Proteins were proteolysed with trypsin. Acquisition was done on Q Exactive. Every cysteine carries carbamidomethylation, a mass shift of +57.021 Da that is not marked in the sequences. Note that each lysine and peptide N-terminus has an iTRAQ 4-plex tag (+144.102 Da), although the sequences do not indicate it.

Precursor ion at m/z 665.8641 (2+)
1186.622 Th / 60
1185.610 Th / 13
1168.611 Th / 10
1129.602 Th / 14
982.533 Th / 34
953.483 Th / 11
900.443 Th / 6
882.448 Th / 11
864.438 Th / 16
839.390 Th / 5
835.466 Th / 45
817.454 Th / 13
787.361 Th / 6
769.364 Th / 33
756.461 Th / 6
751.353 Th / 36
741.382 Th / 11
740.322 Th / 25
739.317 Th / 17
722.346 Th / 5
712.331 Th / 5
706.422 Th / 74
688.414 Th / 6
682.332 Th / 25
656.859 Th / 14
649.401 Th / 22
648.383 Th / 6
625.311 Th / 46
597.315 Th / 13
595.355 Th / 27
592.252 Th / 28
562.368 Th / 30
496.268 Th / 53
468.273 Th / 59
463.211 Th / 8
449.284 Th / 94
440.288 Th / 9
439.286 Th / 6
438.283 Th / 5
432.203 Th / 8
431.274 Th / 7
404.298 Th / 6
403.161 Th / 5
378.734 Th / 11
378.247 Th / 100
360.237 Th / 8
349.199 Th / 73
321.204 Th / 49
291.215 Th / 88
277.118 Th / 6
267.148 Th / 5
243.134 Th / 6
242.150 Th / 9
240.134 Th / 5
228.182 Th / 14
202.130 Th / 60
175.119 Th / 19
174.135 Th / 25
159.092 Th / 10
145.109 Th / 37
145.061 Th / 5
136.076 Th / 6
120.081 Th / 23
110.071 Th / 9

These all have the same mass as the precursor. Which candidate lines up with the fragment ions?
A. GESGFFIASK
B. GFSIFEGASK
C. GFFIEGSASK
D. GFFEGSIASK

Option D. How many b and y ions does each candidate match? 9 for A, 9 for B, 11 for C and 17 for D.

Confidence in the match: 0.99
Annotated peaks: 291.215 is y1; 378.247 is y2; 449.284 is y3; 562.368 is y4; 649.401 is y5; 706.422 is y6; 835.466 is y7; 982.533 is y8; 1129.602 is y9; 202.130 is b1; 349.199 is b2; 496.268 is b3; 625.311 is b4; 682.332 is b5; 769.364 is b6; 882.448 is b7; 953.483 is b8; 360.237 is y2-H2O; 431.274 is y3-H2O; 688.414 is y6-H2O; 817.454 is y7-H2O; 751.353 is b6-H2O; 864.438 is b7-H2O; 174.135 is a1; 321.204 is a2; 468.273 is a3; 597.315 is a4; 656.859 is prec-H2O++; 145.061 is int GS; 277.118 is int FE; 120.081 is Imm-F; 145.109 is whole tag